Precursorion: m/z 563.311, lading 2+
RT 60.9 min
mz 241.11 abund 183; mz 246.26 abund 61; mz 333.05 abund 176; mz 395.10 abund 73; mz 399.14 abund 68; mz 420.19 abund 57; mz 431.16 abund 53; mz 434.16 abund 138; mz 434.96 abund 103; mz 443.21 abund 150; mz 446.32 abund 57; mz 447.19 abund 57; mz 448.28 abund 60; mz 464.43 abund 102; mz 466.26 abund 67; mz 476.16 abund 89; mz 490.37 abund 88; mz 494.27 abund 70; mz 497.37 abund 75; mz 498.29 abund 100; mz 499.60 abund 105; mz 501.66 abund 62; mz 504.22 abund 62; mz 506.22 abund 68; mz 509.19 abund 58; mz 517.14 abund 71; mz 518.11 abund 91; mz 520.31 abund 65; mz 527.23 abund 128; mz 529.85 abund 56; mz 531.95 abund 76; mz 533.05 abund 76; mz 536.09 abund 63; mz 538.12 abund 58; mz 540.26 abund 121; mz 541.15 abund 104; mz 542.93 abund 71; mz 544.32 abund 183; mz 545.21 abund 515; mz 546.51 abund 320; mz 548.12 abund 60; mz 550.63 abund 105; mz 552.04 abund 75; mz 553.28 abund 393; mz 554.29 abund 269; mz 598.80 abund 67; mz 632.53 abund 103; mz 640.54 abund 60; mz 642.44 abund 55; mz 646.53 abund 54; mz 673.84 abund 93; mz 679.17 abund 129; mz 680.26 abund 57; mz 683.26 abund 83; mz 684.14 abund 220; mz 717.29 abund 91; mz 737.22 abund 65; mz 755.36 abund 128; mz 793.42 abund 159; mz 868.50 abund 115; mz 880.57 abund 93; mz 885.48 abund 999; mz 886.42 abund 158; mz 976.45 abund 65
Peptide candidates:
#1 [Formyl]-VLPGVDALSNI (fairly confident)
Modifications: formylation on the N-terminus
Theoretical neutral mass: 1124.6077 Da
Cleavages seen: 6 of 10
From protein: Phosphoglycerate kinase 1 (PGK1, P00558)
Protein's organism: Homo sapiens
Order not shown by the fragments: V1-L2, P3-G4, D6-A7, N10-I11
Fragment ions:
b2+	241.11
y2+	246.26
y3+	333.05
b4+	395.10
y4+	446.32
a5+	466.26
b5+	494.27
b8+	793.42
b9+	880.57
y9+	885.48
y9+ isotope	886.42
b10-H2O+	976.45

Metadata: The sample under study is from Homo sapiens. The protease here was trypsin. The measurements used LTQ Orbitrap Elite as the mass spectrometer and CID for fragmentation. The fragment scans are low resolution (about ±0.5 m/z).